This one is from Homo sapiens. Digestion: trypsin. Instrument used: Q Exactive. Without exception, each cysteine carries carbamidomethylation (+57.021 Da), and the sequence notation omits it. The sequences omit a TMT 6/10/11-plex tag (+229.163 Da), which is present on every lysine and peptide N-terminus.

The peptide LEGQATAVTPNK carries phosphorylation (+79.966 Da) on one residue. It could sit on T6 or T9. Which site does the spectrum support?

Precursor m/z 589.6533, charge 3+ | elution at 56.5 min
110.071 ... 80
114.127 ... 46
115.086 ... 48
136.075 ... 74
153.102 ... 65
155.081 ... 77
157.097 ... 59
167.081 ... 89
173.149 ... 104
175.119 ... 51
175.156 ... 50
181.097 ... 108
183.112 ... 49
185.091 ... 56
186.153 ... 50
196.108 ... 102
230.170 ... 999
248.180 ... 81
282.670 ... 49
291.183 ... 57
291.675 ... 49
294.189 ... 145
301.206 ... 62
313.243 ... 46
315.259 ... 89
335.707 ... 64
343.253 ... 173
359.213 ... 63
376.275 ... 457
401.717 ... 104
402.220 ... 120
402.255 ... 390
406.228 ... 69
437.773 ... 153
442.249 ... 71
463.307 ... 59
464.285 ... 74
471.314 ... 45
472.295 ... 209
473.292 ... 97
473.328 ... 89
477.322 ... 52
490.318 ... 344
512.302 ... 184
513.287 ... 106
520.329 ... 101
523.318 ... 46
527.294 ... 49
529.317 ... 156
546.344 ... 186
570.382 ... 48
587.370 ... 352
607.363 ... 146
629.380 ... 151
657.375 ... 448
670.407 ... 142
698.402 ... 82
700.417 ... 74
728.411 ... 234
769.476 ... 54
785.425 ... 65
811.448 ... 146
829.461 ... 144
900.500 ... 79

The modification sits at T9, so the peptide is LEGQATAVT(ph)PNK. T9 accounts for b6 at 829.461 and b7 at 900.500, which T6 cannot do.

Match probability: 99%
Fragment annotation: intact tag (230.17); y3^2 (294.19); a1 (315.26); y4-98^2 (335.71); b1 (343.25); y1 (376.28); b2 (472.30); y2-17 (473.29); y2 (490.32); b3 (529.32); y3 (587.37); a4 (629.38); b4 (657.38); y4-98 (670.41); a5 (700.42); b5 (728.41); y5-98 (769.48); b6-18 (811.45); b6 (829.46); b7 (900.50)